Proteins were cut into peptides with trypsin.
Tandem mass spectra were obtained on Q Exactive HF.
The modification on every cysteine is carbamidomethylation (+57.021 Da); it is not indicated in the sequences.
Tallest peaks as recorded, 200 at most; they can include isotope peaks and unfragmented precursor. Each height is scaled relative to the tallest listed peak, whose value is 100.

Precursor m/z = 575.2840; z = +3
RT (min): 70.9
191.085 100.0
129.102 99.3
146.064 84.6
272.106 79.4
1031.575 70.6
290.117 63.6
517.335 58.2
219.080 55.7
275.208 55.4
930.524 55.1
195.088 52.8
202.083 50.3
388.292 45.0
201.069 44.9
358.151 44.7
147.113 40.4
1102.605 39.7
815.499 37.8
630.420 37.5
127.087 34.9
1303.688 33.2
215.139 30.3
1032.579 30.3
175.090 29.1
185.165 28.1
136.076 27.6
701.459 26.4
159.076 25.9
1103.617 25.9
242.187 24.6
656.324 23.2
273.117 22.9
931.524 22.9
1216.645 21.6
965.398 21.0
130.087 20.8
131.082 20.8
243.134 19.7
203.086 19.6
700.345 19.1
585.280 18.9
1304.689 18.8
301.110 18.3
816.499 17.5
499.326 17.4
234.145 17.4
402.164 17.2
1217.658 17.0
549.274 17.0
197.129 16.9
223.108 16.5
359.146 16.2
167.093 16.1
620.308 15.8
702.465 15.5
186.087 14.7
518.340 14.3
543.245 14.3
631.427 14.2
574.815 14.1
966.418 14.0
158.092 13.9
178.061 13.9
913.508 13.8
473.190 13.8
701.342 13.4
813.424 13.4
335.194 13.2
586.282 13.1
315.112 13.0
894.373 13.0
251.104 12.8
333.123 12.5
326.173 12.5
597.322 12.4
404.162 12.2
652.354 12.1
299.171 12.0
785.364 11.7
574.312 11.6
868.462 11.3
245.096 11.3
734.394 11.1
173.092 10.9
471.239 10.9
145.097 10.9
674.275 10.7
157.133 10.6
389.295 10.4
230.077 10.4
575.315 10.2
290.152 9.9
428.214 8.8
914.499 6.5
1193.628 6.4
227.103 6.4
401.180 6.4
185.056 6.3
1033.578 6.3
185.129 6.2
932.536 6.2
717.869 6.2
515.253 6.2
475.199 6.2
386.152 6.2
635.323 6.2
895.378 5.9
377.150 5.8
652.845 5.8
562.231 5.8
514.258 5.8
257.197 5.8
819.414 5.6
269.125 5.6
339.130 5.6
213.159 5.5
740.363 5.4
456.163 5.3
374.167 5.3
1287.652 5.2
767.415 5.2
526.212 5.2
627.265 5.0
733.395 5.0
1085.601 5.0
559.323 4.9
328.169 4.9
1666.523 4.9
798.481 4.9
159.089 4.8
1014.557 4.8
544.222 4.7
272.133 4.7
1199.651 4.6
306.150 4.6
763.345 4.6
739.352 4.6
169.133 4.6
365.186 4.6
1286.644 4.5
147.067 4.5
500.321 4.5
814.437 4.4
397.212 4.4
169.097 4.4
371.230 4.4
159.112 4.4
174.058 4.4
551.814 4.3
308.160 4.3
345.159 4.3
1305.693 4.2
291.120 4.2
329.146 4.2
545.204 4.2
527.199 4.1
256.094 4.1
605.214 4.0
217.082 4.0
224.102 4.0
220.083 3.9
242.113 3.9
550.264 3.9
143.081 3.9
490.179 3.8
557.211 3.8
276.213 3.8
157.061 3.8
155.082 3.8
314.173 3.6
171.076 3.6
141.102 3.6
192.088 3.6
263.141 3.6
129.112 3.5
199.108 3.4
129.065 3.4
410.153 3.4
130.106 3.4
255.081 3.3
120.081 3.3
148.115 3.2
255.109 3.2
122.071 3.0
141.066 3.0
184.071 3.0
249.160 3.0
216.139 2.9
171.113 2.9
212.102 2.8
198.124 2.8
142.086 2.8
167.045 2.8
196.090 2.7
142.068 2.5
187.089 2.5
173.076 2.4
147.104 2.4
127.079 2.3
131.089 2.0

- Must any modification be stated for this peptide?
  No modification to report.

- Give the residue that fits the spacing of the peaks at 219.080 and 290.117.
  The gap comes to 71.037. The residue that fits is alanine (A), residue mass 71.037.

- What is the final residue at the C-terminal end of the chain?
  The residue is lysine (K).

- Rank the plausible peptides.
  MSAMSNATDNAIELKK 99%

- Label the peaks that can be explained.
  y_1-H2O+ 129.102, y_1-NH3+ 130.087, y_1-H2O+ iso1 130.106, internal SA-CO 131.082, y_1-NH3+ iso1 131.089, internal SA-H2O 141.066, internal AT-CO 145.097, y_1+ 147.113, y_1+ iso1 148.115, internal AT-H2O 155.082, internal AI-CO 157.133, internal NA-CO 158.092, internal SA 159.076, internal AT 173.092, internal AM-CO 175.090, internal SN-H2O 184.071, internal AI 185.129, internal NA 186.087, internal NA iso1 187.089, a_2+ 191.085, a_2+ iso1 192.088, b_2-H2O+ 201.069, internal SN 202.083, internal AM 203.086, internal IE-CO 215.139, internal TD 217.082, b_2+ 219.080, b_2+ iso1 220.083, internal DN 230.077, internal LK 242.187, internal IE 243.134, y_2-H2O+ 257.197, b_3-H2O+ 272.106, y_2+ 275.208, y_2+ iso1 276.213, b_3+ 290.117, b_3+ iso1 291.120, internal NAI 299.171, internal AIE 314.173, internal MSN-H2O 315.112, internal MSN 333.123, internal ELK 371.230, internal SNAT 374.167, internal SAMS 377.150, y_3+ 388.292, y_3+ iso1 389.295, internal NATD 402.164, internal AMSN 404.162, internal NAIE 428.214, b_5-H2O+ 490.179, y_4-H2O+ 499.326, y_4+ 517.335, y_4+ iso1 518.340, y_10++ 551.814, y_5+ 630.420, y_5+ iso1 631.427, y_6+ 701.459, y_6+ iso1 702.465, y_13++ 717.869, y_7+ 815.499, y_7+ iso1 816.499, y_8-NH3+ 913.508, y_8+ 930.524, y_8+ iso1 931.524, y_8+ iso2 932.536, y_9-NH3+ 1014.557, y_9+ 1031.575, y_9+ iso1 1032.579, y_9+ iso2 1033.578, y_10+ 1102.605, y_10+ iso1 1103.617, y_11+ 1216.645, y_11+ iso1 1217.658, y_12+ 1303.688, y_12+ iso1 1304.689, y_12+ iso2 1305.693